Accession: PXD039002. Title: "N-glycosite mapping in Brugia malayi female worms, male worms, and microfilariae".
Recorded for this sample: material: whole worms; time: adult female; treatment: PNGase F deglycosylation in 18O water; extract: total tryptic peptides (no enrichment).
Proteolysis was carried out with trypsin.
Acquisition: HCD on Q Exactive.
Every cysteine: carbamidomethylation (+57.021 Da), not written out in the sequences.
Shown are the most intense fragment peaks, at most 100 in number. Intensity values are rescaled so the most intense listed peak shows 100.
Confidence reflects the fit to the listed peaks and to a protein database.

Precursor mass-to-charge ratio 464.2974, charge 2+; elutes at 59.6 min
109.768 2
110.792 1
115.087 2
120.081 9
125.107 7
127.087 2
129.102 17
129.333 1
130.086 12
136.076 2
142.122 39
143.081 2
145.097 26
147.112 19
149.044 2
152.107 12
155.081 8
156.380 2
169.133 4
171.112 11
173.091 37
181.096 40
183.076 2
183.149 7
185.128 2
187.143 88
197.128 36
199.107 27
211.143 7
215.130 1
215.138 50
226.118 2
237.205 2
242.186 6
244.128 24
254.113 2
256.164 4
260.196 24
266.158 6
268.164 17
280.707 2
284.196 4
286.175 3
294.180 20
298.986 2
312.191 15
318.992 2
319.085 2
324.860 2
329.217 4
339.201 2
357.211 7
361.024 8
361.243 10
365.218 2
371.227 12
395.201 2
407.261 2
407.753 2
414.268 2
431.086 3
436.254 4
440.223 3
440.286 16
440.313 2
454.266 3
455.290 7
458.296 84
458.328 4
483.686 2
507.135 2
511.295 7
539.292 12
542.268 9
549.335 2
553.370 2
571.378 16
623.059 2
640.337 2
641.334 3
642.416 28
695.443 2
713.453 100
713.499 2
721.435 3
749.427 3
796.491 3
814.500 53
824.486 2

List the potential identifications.
ITAALPTIK, high, 99%

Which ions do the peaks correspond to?
y1 +K = 147.112 | y2 +I = 260.196 | y3 +T = 361.243 | y4 +P = 458.296 | y5 +L = 571.378 | y6 +A = 642.416 | y7 +A = 713.453 | y8 +T = 814.500 | y8(2+) = 407.753 | b2 +IT = 215.138 | b3 +A = 286.175 | b4 +A = 357.211 | y1-18 = 129.102 | y1-17 = 130.086 | y2-18 = 242.186 | y4-18 = 440.286 | y5-18 = 553.370 | y7-18 = 695.443 | y8-18 = 796.491 | b2-18 = 197.128 | b3-18 = 268.164 | b4-18 = 339.201 | b6-18 = 549.335 | a2 = 187.143 | a4 = 329.217 | precursor-18(2+) = 455.290 | int AA-28 = 115.087 | int AA = 143.081 | int TA-28 = 145.097 | int TA-18 = 155.081 | int PT-28 = 171.112 | int TA = 173.091 | int PT-18 = 181.096 | int LP-28 = 183.149 | int AL = 185.128 | int PT = 199.107 | int LP = 211.143 | int TAA-18 = 226.118 | int TAA = 244.128 | int AAL = 256.164 | int LPT-18 = 294.180 | int LPT = 312.191

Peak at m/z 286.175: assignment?
For m/z 286.175, the assignment is b3: the first 3 residues (ITA), charge 1+.